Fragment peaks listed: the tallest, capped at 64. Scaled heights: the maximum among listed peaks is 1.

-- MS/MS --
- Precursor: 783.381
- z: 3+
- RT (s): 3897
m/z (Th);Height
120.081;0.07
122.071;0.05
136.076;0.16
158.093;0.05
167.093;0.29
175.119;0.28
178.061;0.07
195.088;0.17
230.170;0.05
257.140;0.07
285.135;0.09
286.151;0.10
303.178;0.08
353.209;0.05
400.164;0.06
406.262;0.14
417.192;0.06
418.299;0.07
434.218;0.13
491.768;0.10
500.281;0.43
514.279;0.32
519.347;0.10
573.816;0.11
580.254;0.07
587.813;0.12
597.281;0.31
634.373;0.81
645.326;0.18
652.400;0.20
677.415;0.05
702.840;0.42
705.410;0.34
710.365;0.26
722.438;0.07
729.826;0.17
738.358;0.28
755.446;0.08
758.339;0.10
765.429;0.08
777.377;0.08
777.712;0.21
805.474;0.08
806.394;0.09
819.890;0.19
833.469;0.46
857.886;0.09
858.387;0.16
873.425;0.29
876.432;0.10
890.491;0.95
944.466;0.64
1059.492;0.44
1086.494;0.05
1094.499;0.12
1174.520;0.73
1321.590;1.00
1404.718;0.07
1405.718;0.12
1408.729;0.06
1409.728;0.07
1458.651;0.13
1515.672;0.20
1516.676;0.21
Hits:
- (+304.21)-TLDAQGHFDDAYIYMQR 99%
PTMs: a TMTpro tag on the N-terminus; Chemical formula: C98[13C]7H155N25[15N]2O32S; Share of listed intensity explained: 85%; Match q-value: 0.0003; From protein: Tetratricopeptide repeat protein 19, mitochondrial (Ttc19, Q8CC21); Location: 278-294; Protein's organism: Mus musculus; Measured neutral mass: 2347.121 Da; Cleavage: one end was not made by the enzyme
Assignments: [(120.081, "immonium F"), (136.076, "immonium Y"), (158.093, "y1-NH3+"), (167.093, "GH-CO internal"), (175.119, "y1+"), (195.088, "GH internal"), (257.140, "HF-CO internal"), (285.135, "HF internal"), (286.151, "y2-NH3+"), (303.178, "y2+"), (400.164, "HFD internal"), (406.262, "b1+"), (417.192, "y3-NH3+"), (434.218, "y3+"), (514.279, "b7++"), (519.347, "b2+"), (580.254, "y4-NH3+"), (587.813, "b8++"), (597.281, "y4+"), (634.373, "b3+"), (645.326, "b9++"), (677.415, "a4+"), (702.840, "b10++"), (705.410, "b4+"), (710.365, "y5+"), (729.826, "y11++"), (738.358, "b11++"), (758.339, "y12++"), (777.377, "parent-H2O+++"), (777.712, "parent-NH3+++"), (805.474, "a5+"), (819.890, "b12++"), (833.469, "b5+"), (857.886, "y14++"), (858.387, "y14++ M+1"), (873.425, "y6+"), (876.432, "b13++"), (890.491, "b6+"), (944.466, "y7+"), (1059.492, "y8+"), (1174.520, "y9+"), (1321.590, "y10+"), (1458.651, "y11+"), (1515.672, "y12+"), (1516.676, "y12+ M+1")]

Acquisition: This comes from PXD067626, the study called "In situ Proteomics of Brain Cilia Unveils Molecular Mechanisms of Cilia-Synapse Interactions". Sample organism: Mus musculus. The sample: extract: streptavidin-enriched biotinylated proteins; fraction: fraction 5. The enzyme used for digestion was trypsin. MS2 fragmentation method: HCD.